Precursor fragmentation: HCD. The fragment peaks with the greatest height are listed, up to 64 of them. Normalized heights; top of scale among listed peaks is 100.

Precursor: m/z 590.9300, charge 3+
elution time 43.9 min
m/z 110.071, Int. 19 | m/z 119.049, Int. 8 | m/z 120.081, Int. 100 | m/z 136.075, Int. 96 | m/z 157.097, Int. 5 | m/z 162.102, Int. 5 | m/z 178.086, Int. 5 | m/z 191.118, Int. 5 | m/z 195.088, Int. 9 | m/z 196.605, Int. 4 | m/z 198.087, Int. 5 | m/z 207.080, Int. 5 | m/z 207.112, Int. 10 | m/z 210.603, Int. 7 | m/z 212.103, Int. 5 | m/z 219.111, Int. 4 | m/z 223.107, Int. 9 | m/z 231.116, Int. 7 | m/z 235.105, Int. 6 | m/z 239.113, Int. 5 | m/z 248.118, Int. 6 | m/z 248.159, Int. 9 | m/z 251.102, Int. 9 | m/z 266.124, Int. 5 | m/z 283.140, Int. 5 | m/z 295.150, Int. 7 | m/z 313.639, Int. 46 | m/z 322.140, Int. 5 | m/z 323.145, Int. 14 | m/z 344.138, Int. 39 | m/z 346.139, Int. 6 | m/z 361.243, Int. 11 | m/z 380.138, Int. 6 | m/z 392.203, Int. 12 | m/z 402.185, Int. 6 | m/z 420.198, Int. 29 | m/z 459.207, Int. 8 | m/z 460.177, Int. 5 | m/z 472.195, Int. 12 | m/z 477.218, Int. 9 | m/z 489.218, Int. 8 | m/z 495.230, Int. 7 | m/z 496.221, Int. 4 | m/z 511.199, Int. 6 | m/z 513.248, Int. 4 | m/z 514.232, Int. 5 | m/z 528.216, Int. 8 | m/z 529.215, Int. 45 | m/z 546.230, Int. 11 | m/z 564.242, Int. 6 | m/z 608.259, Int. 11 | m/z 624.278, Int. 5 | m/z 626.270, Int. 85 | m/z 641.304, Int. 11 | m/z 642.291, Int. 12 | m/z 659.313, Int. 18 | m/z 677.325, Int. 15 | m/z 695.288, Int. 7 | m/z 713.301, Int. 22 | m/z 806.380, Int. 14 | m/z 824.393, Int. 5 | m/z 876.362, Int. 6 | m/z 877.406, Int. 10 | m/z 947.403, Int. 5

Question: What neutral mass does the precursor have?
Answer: 1769.768 Da [(m/z − 1.00728) × 3].

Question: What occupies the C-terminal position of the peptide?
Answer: Methionine, i.e. M.

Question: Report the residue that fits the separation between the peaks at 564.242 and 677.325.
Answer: Spacing 113.083 -> leucine or isoleucine (L/I), residue mass 113.084.

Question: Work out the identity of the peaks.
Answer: 207.08 is y2+ +GM | 344.14 is y3+ +H | 472.20 is y5+ +GA | 529.22 is y6+ +G | 626.27 is y7+ +P | 313.64 is y7++ | 713.30 is y8+ +S | 876.36 is y9+ +Y | 947.40 is y10+ +A | 564.24 is b6+ | 677.33 is b7+ +L | 824.39 is b8+ +F | 695.29 is y8-H2O+ | 198.09 is b2-H2O+ | 346.14 is b3-NH3+ | 460.18 is b5-NH3+ | 546.23 is b6-H2O+ | 659.31 is b7-H2O+ | 806.38 is b8-H2O+ | 191.12 is int(FA-CO) | 195.09 is int(HG) | 207.11 is int(SF-CO) | 212.10 is int(PGG) | 219.11 is int(FA) | 223.11 is int(YS-CO) | 235.11 is int(SF) | 251.10 is int(YS) | 266.12 is int(GAH) | 283.14 is int(PGGA) | 322.14 is int(AYS) | 323.15 is int(GGAH) | 420.20 is int(PGGAH) | 477.22 is int(PGGAHG) | 110.07 is immonium H | 120.08 is immonium F | 136.08 is immonium Y

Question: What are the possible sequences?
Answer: QSFGGSLFAYSPGGAHGM [fairly confident]

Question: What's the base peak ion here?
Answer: The peak at m/z 120.081 comes from immonium F, that is, the immonium ion of phenylalanine.